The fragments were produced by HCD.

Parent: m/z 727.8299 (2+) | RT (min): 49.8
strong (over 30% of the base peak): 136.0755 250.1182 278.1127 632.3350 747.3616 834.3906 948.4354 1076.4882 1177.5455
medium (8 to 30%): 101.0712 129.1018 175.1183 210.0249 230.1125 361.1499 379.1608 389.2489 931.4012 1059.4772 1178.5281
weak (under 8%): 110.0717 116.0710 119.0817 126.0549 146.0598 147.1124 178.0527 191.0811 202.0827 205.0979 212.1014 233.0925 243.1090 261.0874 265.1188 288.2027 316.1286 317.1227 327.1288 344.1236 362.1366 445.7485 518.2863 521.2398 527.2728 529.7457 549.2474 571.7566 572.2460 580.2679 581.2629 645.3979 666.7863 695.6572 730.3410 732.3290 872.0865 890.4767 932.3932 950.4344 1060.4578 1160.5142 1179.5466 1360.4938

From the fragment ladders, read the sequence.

Neutral mass 1453.645 Da (precursor m/z 727.8299, 2+).

Take water plus a proton (19.018) as the start and read the y series from the C-terminus:
y1 175.1183: +156.1005 = R
y2 288.2027: +113.0844 = L/I
y3 389.2489: +101.0462 = T
y4 518.2863: +129.0374 = E
y5 632.3350: +114.0487 = N
y6 747.3616: +115.0266 = a mass that would fit D
y7 834.3906: +87.0290 = S
y8 948.4354: +114.0448 = N
y9 1076.4882: +128.0528 = Q
y10 1177.5455: +101.0573 = T
Beyond the last y ion, up to the whole peptide (MH+): 277.11 = perhaps N + Y (order unknown)

With a proton (1.007) as the starting point, the b ladder from the N-terminus reads:
b2 278.1127: +277.1054 = perhaps N + Y (order unknown)
b3 379.1608: +101.0481 = T

These singly charged ions give only part of the sequence: <gap 277.1054>TQNS<gap 115.0266>NETLR. I and L are not distinguished.

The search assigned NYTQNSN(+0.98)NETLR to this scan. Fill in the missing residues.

NY weighs 277.106, for the gap of 277.1054.
N(+0.98) weighs 115.027, for the gap of 115.0266.
The whole peptide comes to 1453.643 Da, against 1453.645 measured.

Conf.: confident
Interpreted peaks:
mz,ion
101.0712,imm. Q
136.0755,imm. Y
175.1183,y_1
202.0827,internal NS
212.1014,internal TQ-H2O
230.1125,internal TQ
243.1090,internal QN
250.1182,a_2
261.0874,b_2-NH3
265.1188,internal YT
278.1127,b_2
288.2027,y_2
361.1499,b_3-H2O
362.1366,b_3-NH3
379.1608,b_3
389.2489,y_3
518.2863,y_4
529.7457,y_9-H2O++
580.2679,y_10-H2O++
632.3350,y_5
730.3410,y_6-NH3
747.3616,y_6
834.3906,y_7
931.4012,y_8-NH3
948.4354,y_8
1059.4772,y_9-NH3
1076.4882,y_9
1160.5142,y_10-NH3
1177.5455,y_10